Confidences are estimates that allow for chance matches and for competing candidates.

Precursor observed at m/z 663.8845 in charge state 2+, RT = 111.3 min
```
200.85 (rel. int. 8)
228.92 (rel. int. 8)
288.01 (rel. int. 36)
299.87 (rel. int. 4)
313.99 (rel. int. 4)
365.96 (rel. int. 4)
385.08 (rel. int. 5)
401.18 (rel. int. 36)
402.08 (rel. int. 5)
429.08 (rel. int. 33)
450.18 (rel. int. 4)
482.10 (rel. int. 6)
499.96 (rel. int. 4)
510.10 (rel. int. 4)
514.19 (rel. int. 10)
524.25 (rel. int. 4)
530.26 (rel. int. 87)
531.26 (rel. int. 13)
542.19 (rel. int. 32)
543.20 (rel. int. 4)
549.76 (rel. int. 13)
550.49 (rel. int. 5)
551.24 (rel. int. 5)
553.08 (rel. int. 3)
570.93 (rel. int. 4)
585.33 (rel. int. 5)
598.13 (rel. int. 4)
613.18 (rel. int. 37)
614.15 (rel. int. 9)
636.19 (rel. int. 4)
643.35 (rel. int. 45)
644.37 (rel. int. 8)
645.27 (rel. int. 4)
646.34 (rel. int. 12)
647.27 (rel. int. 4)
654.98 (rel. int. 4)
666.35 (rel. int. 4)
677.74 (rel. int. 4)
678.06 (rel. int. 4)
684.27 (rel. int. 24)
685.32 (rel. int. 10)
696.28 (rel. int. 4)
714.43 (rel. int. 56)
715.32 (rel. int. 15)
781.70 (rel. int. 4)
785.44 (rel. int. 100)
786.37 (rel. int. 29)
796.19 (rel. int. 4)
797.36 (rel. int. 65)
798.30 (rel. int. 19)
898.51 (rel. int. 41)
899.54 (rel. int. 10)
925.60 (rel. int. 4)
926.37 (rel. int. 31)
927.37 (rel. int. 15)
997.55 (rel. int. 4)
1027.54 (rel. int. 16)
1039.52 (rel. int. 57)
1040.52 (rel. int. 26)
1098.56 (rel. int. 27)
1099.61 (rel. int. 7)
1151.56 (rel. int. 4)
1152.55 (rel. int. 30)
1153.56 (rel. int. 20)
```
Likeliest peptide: DIAEIAALELLR
ID confidence: confident, 99%
Mass error: -0.8 ppm
Bonds covered: 10 of 11
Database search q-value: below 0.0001
Observed mass: 1325.754 Da
Order not shown by the fragments: D1-I2
Fragment matches: b2 (228.92); y2 (288.01); y3 (401.18); y3 iso1 (402.08); b4 (429.08); a5 or y9++ (514.19); b5-H2O (524.25); y4 (530.26); y4 iso1 (531.26); b5 (542.19); b5 iso1 (543.20); y10++ (549.76); a6 (585.33); b6 (613.18); b6 iso1 (614.15); y5 (643.35); y5 iso1 (644.37); parent-H2O++ (654.98); b7-H2O (666.35); b7 (684.27); b7 iso1 (685.32); y6-H2O (696.28); y6 (714.43); y6 iso1 (715.32); y7 (785.44); y7 iso1 (786.37); b8 (797.36); b8 iso1 (798.30); y8 (898.51); y8 iso1 (899.54); b9 (926.37); b9 iso1 (927.37); y9 (1027.54); b10 (1039.52); b10 iso1 (1040.52); y10 (1098.56); y10 iso1 (1099.61); b11 (1152.55); b11 iso1 (1153.56)

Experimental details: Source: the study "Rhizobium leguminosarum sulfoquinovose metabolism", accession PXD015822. The biological source of the sample is Rhizobium cf. leguminosarum. Cleaved with trypsin. Tandem mass spectra were obtained on LTQ Orbitrap Elite by means of CID fragmentation. MS2 resolution: low (0.5 m/z tolerance).